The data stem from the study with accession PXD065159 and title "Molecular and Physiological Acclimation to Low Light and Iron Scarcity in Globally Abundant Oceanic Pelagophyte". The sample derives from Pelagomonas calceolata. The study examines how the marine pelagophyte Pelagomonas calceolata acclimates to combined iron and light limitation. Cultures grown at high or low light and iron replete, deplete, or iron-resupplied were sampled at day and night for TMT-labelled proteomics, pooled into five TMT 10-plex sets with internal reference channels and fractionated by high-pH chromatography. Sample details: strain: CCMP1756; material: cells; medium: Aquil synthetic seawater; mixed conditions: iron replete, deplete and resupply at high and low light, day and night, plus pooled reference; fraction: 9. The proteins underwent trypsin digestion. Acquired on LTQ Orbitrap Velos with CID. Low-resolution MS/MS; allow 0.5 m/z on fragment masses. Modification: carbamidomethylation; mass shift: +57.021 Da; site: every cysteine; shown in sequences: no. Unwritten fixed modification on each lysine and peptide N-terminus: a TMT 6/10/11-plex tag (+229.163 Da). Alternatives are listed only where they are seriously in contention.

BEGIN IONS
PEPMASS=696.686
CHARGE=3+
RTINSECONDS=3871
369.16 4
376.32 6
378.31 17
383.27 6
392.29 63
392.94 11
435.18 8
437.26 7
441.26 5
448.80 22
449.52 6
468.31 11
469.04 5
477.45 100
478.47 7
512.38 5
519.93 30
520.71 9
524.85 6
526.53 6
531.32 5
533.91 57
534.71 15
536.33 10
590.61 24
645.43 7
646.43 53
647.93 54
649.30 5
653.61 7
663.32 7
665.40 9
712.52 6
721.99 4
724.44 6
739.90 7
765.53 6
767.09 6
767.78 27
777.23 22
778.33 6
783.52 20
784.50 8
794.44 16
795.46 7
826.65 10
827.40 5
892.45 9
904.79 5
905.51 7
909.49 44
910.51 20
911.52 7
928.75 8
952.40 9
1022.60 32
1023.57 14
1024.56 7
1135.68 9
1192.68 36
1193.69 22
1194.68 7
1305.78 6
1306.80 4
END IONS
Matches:
1. AVMDHLGLLDEEVMMR (confidence 99%)
Monoisotopic mass: 2087.0416 Da
Bond coverage: 11 of 15
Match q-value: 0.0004
Protein's organism: Pelagomonas calceolata
Neutral mass: 2087.036 Da
Fragment matches: b5(2+) 392.29, y3 437.26, b6(2+) 448.80, b7(2+) 477.45, y13(3+) 519.93, b8-H2O(2+) 524.85, b3 531.32, b8(2+) 533.91, y4 536.33, b9(2+) 590.61, b4 646.43, b10(2+) 647.93, y11(2+) 653.61, y5 665.40, b11(2+) 712.52, y12(2+) 721.99, b5-H2O 765.53, b12(2+) 777.23, b5 783.52, b5 isotope 784.50, y6 794.44, y6 isotope 795.46, b13(2+) 826.65, y7 909.49, y7 isotope 910.51, y8 1022.60, y8 isotope 1023.57, y9 1135.68, y10 1192.68, y10 isotope 1193.69, y11 1305.78, y11 isotope 1306.80